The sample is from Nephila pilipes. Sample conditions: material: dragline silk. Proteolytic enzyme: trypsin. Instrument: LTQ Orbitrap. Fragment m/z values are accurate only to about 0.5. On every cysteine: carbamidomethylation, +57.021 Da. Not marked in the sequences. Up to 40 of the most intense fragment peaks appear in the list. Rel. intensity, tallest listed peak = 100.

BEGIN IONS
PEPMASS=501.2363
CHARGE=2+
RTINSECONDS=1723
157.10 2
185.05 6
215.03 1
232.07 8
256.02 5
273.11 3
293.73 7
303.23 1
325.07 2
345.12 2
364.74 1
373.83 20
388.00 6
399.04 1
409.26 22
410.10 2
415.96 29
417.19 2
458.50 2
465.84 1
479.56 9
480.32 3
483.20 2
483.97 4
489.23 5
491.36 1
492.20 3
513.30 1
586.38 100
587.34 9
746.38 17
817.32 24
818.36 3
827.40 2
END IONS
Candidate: AIACPPGCR
Posterior probability: 0.99
Not ruled out: nothing close
Elemental formula: C40H68N14O12S2
Theoretical neutral mass: 1000.4583 Da
Backbone bonds with an ion: 4 of 8
Neutral mass: 1000.458 Da
Order taken from the database: A1-I2, P6-R9
Matched peaks: b2 185.05 | b3 256.02 | y5²⁺ 293.73 | y6²⁺ 373.83 | y7²⁺ 409.26 | b4 415.96 | y4 489.23 | parent-H2O²⁺ 492.20 | y5 586.38 | y5 M+1 587.34 | y6 746.38 | y7 817.32 | y7 M+1 818.36